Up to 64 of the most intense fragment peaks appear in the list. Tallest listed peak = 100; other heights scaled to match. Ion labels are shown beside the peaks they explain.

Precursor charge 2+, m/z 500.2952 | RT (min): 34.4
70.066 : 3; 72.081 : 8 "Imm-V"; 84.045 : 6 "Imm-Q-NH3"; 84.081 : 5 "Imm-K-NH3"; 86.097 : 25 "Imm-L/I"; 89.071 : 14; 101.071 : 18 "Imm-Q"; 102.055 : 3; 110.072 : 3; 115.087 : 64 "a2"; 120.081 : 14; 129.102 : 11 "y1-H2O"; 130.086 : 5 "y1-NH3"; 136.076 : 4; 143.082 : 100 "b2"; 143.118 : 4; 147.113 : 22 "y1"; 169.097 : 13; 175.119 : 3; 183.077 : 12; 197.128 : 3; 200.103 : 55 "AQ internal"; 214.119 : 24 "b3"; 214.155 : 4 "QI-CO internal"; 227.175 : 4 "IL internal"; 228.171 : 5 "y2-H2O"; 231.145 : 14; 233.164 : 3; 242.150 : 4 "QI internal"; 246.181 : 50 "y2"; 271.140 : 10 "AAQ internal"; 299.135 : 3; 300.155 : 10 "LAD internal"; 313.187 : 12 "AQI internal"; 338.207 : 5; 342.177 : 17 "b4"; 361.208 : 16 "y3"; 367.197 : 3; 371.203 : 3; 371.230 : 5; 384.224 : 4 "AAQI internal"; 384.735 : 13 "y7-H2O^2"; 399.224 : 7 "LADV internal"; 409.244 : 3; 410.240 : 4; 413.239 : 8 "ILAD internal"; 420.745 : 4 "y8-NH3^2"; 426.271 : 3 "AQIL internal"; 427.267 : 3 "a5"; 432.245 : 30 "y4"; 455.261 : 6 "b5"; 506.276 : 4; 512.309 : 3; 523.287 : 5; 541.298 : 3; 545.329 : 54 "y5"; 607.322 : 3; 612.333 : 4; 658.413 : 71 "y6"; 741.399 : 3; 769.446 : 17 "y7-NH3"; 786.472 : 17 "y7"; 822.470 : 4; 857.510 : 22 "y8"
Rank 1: AAAQILADVK [firm, 99%]
Modifications: none; Chemical formula: C44H78N12O14; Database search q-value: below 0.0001; Protein match: Histidinol dehydrogenase (hisD, Q0K687); Observed mass: 998.576 Da; Residues the ladder does not order: none

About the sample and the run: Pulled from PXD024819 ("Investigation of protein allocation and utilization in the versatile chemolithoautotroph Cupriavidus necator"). Derived from Cupriavidus necator H16. Digestion of the proteins employed trypsin. The peptide ions were fragmented by HCD; the mass spectrometer was Q Exactive HF.